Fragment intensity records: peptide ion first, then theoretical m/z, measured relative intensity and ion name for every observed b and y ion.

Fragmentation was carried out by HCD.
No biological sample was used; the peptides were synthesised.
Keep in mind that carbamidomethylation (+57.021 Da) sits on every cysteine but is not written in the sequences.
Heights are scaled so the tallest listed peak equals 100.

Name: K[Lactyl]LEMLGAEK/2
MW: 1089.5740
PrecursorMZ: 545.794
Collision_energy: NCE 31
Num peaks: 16
147.113 51 y(1)
276.155 13 y(2)
314.207 26 b(2)
344.191 1 b(5)++
347.193 7 y(3)
404.214 34 y(4)
443.250 20 b(3)
445.736 1 y(8)++
517.298 23 y(5)
574.291 4 b(4)
648.339 36 y(6)
687.375 2 b(5)
777.381 100 y(7)
815.433 5 b(7)
890.465 30 y(8)
944.476 1 b(8)

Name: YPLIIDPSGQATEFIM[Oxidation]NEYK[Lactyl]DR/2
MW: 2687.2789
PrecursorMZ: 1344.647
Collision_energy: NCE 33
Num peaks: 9
175.119 32 y(1)
261.123 64 b(2)
290.146 11 y(2)
374.207 100 b(3)
487.292 50 b(4)
600.376 13 b(5)
653.325 11 y(4)
715.403 32 b(6)
1043.446 10 y(7)

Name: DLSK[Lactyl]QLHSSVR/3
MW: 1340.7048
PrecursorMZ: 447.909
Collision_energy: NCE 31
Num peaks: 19
175.119 19 y(1)
229.118 22 b(2)
274.187 2 y(2)
293.159 9 y(5)++
316.150 3 b(3)
322.666 1 b(5)++
349.701 3 y(6)++
361.219 9 y(3)
379.208 2 b(6)++
413.730 7 y(7)++
448.251 83 y(4)
491.254 1 b(8)++
513.788 27 y(8)++
516.266 1 b(4)
557.304 100 y(9)++
585.310 35 y(5)
613.846 1 y(10)++
698.394 26 y(6)
826.453 25 y(7)

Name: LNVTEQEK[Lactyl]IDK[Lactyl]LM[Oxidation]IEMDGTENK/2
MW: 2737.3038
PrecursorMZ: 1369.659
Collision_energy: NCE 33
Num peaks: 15
228.134 100 b(2)
261.156 21 y(2)
327.203 25 b(3)
390.198 20 y(3)
548.267 95 y(5)
663.294 49 y(6)
685.352 24 b(6)
794.335 60 y(7)
923.378 70 y(8)
1014.510 40 b(8)
1036.462 41 y(9)
1183.497 46 y(10)
1296.581 40 y(11)
1611.724 31 y(13)
1724.808 25 y(14)

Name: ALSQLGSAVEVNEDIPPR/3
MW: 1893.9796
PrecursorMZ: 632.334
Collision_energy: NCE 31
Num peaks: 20
175.119 100 y(1)
185.128 55 b(2)
272.160 29 b(3)
299.171 16 y(5)++
369.224 78 y(3)
400.219 18 b(4)
420.714 8 y(7)++
482.309 15 y(4)
513.303 9 b(5)
597.336 34 y(5)
619.822 4 y(11)++
726.378 39 y(6)
728.394 1 b(8)
827.462 12 b(9)
840.421 28 y(7)
912.479 16 y(17)++
939.489 39 y(8)
956.505 4 b(10)
1068.532 17 y(9)
1167.600 8 y(10)

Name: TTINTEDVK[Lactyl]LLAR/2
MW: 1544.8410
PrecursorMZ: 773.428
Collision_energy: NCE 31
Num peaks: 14
175.119 100 y(1)
203.103 56 b(2)
246.156 33 y(2)
359.240 35 y(3)
430.230 3 b(4)
472.324 41 y(4)
660.320 16 b(6)
672.440 61 y(5)
771.509 33 y(6)
886.536 43 y(7)
1015.578 45 y(8)
1116.626 96 y(9)
1230.669 72 y(10)
1343.753 12 y(11)

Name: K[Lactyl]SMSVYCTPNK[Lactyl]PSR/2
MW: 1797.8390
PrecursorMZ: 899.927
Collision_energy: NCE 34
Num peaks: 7
175.119 36 y(1)
288.155 53 b(2)
359.204 56 y(3)
419.196 54 b(3)
506.228 14 b(4)
770.416 100 y(6)
871.463 49 y(7)

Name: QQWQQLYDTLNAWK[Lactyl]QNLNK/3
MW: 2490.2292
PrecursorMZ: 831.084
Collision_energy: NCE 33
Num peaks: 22
147.113 24 y(1)
257.124 38 b(2)
261.156 46 y(2)
374.240 17 y(3)
408.732 6 y(6)++
443.204 40 b(3)
488.283 46 y(4)
501.772 8 y(7)++
571.262 20 b(4)
616.341 60 y(5)
699.321 40 b(5)
812.405 40 b(6)
816.457 95 y(6)
975.468 11 b(7)
1002.537 100 y(7)
1073.574 41 y(8)
1090.495 10 b(8)
1187.617 63 y(9)
1191.543 9 b(9)
1300.701 10 y(10)
1489.707 4 b(12)
1516.775 6 y(12)

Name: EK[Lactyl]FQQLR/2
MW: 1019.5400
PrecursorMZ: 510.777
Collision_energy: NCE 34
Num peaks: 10
175.119 38 y(1)
288.203 16 y(2)
330.166 8 b(2)
346.198 2 y(5)++
416.262 22 y(3)
423.721 15 b(6)++
446.256 3 y(6)++
544.320 35 y(4)
691.389 100 y(5)
891.505 3 y(6)